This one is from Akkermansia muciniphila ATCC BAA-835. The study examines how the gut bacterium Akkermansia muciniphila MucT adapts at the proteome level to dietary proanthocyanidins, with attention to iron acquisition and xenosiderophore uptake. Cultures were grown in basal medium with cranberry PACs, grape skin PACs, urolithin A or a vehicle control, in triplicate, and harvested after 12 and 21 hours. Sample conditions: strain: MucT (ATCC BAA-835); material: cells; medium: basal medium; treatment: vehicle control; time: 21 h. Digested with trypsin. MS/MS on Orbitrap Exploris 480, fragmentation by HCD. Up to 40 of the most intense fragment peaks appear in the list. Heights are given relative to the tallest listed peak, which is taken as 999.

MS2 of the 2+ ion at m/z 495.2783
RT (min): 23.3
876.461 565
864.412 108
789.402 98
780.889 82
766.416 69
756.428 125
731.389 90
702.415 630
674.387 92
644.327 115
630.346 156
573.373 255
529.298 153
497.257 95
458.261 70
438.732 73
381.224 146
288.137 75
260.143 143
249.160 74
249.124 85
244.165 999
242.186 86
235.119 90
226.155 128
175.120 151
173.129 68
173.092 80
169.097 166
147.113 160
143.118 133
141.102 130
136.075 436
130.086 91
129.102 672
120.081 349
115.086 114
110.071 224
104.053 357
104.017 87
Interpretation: IC[Propionamide]EALTLR
Reliability: strong
Competing matches: none in contention
Modified residues: propionamide on C2
Chemical formula: C42H76N12O13S
Monoisotopic mass: 988.5376 Da
Cleavages seen: 4 of 7
Source protein: Tetratricopeptide TPR_2 repeat protein (Amuc_1240, B2URI0)
Protein positions: 449-456
Neutral mass: 988.542 Da
Marked peaks:
876.461 565 = y7
864.412 108 = unassigned
789.402 98 = unassigned
780.889 82 = unassigned
766.416 69 = unassigned
756.428 125 = unassigned
731.389 90 = unassigned
702.415 630 = y6
674.387 92 = unassigned
644.327 115 = unassigned
630.346 156 = unassigned
573.373 255 = y5
529.298 153 = unassigned
497.257 95 = unassigned
458.261 70 = unassigned
438.732 73 = y7(2+)
381.224 146 = unassigned
288.137 75 = b2
260.143 143 = a2
249.160 74 = unassigned
249.124 85 = unassigned
244.165 999 = unassigned
242.186 86 = unassigned
235.119 90 = unassigned
226.155 128 = unassigned
175.120 151 = y1
173.129 68 = unassigned
173.092 80 = unassigned
169.097 166 = unassigned
147.113 160 = unassigned
143.118 133 = unassigned
141.102 130 = unassigned
136.075 436 = unassigned
130.086 91 = unassigned
129.102 672 = unassigned
120.081 349 = unassigned
115.086 114 = unassigned
110.071 224 = unassigned
104.053 357 = unassigned
104.017 87 = unassigned